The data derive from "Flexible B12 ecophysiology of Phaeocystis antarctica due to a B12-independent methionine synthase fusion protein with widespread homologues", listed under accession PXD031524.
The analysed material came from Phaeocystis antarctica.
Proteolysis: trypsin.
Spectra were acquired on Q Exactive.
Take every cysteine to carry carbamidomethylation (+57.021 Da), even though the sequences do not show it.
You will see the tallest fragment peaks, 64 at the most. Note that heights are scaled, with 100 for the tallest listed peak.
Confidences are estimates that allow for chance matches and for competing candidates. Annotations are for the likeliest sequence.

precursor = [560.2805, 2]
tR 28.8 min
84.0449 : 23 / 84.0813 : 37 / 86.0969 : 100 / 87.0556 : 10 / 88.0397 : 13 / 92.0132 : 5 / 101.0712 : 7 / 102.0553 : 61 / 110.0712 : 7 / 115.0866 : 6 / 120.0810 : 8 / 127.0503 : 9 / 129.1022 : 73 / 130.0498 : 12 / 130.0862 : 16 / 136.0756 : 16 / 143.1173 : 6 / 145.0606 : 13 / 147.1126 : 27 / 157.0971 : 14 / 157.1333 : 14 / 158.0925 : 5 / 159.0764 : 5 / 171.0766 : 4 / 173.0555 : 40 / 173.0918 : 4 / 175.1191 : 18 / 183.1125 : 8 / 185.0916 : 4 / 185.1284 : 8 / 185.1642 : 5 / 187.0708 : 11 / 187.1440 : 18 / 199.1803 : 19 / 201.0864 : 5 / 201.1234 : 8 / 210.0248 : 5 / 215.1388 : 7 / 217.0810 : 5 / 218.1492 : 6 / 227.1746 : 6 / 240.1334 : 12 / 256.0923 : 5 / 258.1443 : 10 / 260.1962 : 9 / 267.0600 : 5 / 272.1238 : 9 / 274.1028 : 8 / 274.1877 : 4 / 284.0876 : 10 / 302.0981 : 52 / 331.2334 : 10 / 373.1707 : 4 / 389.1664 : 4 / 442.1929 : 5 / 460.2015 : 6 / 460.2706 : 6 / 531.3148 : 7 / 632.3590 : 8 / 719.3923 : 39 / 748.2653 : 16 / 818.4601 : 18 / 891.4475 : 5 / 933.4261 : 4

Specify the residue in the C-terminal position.
K, lysine.

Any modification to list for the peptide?
None to report.

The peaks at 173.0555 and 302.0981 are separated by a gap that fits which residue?
For a gap of 129.0426, the match is glutamate (E), with residue mass 129.0426.

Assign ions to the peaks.
m/z 86.10: Imm-L/I
m/z 129.10: y1-H2O
m/z 102.06: Imm-E
m/z 302.10: b3
m/z 173.06: b2
m/z 719.39: y7
m/z 84.08: Imm-K-NH3
m/z 147.11: y1
m/z 84.04: Imm-E-H2O
m/z 818.46: y8
m/z 130.09: y1-NH3
m/z 157.13: internal-AL-CO
m/z 145.06: a2
m/z 88.04: a1
m/z 187.07: internal-GE
m/z 331.23: y3
m/z 284.09: b3-H2O
m/z 272.12: internal-AEA
m/z 260.20: y2
m/z 185.13: internal-AL
m/z 632.36: y6
m/z 274.10: a3
m/z 531.31: y5
m/z 201.09: internal-AE
m/z 159.08: internal-GE-CO
m/z 173.09: internal-TA
m/z 373.17: internal-GEVS
m/z 389.17: internal-STAE

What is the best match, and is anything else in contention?
DGEVSTAEALK - 99%

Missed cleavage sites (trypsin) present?
No missed cleavages.